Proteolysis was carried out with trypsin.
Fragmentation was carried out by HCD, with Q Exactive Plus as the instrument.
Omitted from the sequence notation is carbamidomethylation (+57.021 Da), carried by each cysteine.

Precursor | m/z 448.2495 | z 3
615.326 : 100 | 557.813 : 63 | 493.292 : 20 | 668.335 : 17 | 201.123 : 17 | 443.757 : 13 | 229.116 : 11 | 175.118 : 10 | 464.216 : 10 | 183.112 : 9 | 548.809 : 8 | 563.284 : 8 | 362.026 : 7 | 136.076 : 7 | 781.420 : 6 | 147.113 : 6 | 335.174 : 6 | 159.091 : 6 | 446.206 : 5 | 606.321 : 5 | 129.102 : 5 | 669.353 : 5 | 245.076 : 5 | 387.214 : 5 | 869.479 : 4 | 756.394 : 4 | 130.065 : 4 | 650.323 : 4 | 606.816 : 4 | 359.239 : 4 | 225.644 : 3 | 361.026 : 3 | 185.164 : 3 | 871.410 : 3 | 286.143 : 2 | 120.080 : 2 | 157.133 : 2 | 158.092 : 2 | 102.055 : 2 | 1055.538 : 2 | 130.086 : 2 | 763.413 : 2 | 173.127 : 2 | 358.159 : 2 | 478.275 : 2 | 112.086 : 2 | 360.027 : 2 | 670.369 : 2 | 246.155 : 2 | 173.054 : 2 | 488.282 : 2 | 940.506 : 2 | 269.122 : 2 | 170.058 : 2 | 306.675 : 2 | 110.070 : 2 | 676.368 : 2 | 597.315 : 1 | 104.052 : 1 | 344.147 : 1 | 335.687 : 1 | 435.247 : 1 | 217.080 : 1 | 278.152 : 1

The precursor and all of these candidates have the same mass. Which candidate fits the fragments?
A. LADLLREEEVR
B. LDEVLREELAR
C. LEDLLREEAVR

The answer is B. Match counts for b and y ions: 3 for A, 11 for B and 6 for C.

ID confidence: very strong
Marked peaks:
102.055 → imm(E)
112.086 → imm(R-NH3)
158.092 → y1-NH3
175.118 → y1
201.123 → a2
217.080 → int DE-CO
229.116 → b2
245.076 → int DE
246.155 → y2
344.147 → int DEV
358.159 → b3
359.239 → y3
387.214 → y6++
435.247 → y7-NH3++
443.757 → y7++
488.282 → y4
493.292 → y8++
548.809 → y9-H2O++
557.813 → y9++
606.321 → y10-H2O++
606.816 → y10-NH3++
615.326 → y10++
756.394 → y6-NH3
869.479 → y7-NH3
Probable co-eluting peptide: ERPIGDLVEGMK (3+), giving y1 147.113, y2 278.152, y3 335.174, y4 464.216, y5 563.284, b6 668.335, y6 676.368, b7 781.420